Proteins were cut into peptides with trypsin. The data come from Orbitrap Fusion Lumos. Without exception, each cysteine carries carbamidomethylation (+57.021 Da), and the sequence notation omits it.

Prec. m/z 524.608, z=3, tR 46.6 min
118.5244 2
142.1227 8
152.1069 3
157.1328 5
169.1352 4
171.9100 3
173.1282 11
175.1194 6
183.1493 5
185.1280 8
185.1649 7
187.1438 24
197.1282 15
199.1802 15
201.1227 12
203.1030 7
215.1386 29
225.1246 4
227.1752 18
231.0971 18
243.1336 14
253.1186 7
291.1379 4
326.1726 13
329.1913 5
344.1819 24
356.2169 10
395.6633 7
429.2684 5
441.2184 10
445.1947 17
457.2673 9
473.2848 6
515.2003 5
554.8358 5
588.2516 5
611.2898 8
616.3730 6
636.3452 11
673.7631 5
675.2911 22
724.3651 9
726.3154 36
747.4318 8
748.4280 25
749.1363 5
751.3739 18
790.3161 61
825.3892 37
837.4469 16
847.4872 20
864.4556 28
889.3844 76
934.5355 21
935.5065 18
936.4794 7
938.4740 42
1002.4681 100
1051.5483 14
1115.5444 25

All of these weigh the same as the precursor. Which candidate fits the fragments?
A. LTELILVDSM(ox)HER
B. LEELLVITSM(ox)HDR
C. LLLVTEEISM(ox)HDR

Option A. Looking at matched b and y ions, we get 13 for A, 2 for B and 2 for C.

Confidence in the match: 0.99
Matched peaks:
y(1) 175.12
y(3) 441.22
y(4) 588.25
y(5) 675.29
y(6) 790.32
y(6)++ 395.66
y(7) 889.38
y(7)++ 445.19
y(8) 1002.47
y(9) 1115.54
b(2) 215.14
b(3) 344.18
b(4) 457.27
y(5)-CH4SO 611.29
y(6)-CH4SO 726.32
y(7)-CH4SO 825.39
y(8)-CH4SO 938.47
y(9)-CH4SO 1051.55
b(2)-H2O 197.13
b(3)-H2O 326.17
a(2) 187.14
a(4) 429.27
int LI-CO 199.18
int TE-CO 203.10
int EL-H2O 225.12
int LI 227.18
int TE 231.10
int EL 243.13
int ELI 356.22